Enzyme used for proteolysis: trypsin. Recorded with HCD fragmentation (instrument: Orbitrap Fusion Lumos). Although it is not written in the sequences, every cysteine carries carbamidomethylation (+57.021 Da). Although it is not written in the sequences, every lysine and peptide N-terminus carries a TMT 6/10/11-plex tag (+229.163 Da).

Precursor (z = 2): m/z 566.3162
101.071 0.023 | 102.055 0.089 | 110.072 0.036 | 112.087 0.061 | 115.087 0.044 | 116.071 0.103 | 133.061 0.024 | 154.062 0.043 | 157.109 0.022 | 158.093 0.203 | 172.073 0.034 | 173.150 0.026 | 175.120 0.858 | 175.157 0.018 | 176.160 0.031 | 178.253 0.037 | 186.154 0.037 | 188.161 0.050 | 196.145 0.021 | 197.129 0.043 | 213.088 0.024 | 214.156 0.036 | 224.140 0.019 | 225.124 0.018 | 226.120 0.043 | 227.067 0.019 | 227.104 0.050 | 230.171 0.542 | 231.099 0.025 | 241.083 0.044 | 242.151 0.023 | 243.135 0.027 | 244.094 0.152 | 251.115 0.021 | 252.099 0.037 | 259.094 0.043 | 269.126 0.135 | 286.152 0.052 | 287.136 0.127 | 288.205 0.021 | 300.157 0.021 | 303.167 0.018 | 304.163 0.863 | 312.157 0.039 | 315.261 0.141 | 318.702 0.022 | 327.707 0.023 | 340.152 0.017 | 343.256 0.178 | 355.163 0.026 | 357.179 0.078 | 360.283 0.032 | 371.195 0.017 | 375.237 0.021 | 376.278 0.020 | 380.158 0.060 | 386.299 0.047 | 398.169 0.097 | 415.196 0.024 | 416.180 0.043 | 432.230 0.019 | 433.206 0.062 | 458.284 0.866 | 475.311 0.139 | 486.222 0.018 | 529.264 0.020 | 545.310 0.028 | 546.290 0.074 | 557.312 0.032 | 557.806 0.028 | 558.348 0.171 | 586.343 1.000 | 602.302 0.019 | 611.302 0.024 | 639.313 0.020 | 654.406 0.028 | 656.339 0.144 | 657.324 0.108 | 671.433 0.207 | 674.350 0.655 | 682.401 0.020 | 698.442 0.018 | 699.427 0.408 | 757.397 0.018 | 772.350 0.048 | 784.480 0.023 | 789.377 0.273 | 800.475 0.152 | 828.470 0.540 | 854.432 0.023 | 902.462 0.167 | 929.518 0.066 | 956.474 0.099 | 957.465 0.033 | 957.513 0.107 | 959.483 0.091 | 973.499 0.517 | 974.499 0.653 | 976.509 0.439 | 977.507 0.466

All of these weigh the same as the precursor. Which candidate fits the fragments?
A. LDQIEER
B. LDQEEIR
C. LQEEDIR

Selected: A, LDQIEER.

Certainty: 0.99
Assignments:
immonium Q 101.071
immonium E 102.055
immonium R-NH3 112.087
y1-H2O+ 157.109
y1-NH3+ 158.093
y1+ 175.120
int QI-CO 214.156
int IE-H2O 225.124
tag ion 230.171
int EE-CO 231.099
int EE-H2O 241.083
int QI 242.151
int IE 243.135
int DQ 244.094
int EE 259.094
y2-H2O+ 286.152
y2-NH3+ 287.136
y2+ 304.163
a1+ 315.261
b1+ 343.256
int DQI 357.179
int QIE 371.195
y3-H2O+ 415.196
y3-NH3+ 416.180
y3+ 433.206
b2+ 458.284
int DQIE 486.222
y4-NH3+ 529.264
y4+ 546.290
p-H2O++ 557.312
p-NH3++ 557.806
a3+ 558.348
b3+ 586.343
y5-H2O+ 656.339
y5-NH3+ 657.324
a4+ 671.433
y5+ 674.350
b4-NH3+ 682.401
b4+ 699.427
y6-NH3+ 772.350
y6+ 789.377
a5+ 800.475
b5+ 828.470
a6+ 929.518
b6+ 957.513